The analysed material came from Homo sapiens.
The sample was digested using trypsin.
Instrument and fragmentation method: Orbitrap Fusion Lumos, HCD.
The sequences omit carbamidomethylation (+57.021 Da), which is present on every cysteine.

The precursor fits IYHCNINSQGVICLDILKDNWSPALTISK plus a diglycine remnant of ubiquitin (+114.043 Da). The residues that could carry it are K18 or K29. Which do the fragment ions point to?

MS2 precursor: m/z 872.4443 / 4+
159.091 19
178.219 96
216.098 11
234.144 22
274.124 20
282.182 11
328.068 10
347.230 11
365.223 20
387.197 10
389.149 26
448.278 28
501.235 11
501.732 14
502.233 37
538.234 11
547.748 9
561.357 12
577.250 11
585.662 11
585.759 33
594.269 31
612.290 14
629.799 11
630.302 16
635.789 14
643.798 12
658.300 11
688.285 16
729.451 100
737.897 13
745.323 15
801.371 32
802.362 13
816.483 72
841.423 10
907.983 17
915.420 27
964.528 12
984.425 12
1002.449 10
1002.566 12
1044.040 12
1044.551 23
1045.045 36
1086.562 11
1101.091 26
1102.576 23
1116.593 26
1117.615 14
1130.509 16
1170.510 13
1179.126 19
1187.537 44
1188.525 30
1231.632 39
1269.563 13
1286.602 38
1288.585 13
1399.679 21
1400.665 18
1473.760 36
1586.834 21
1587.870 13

The modified residue is K18: IYHCNINSQGVICLDILK(gg)DNWSPALTISK. K18 accounts for y7+ at 729.451, y8+ at 816.483 and y11+ at 1231.632, which K29 cannot do.

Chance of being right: 0.99
Assignments: immonium W at 159.091; int(SQ) at 216.098; y2+ at 234.144; int(IC) at 274.124; int(PAL) at 282.182; y3+ at 347.230; y7++ at 365.223; int(CLD) at 389.149; y4+ at 448.278; b8++ at 501.732; int(ICLD) at 502.233; y5+ at 561.357; b10-NH3++ at 585.759; b10++ at 594.269; b11++ at 643.798; b5+ at 688.285; y7+ at 729.451; b6+ at 801.371; y8+ at 816.483; y15++ at 907.983; b7+ at 915.420; y16++ at 964.528; b8-H2O+ at 984.425; b8+ at 1002.449; y9+ at 1002.566; y17++ at 1044.551; y17++ 13C at 1045.045; y18++ at 1101.091; y10+ at 1116.593; b9+ at 1130.509; b10-NH3+ at 1170.510; y20++ at 1179.126; b10+ at 1187.537; y11+ at 1231.632; b11-NH3+ at 1269.563; b11+ at 1286.602; b12+ at 1399.679; y12+ at 1473.760; y13+ at 1586.834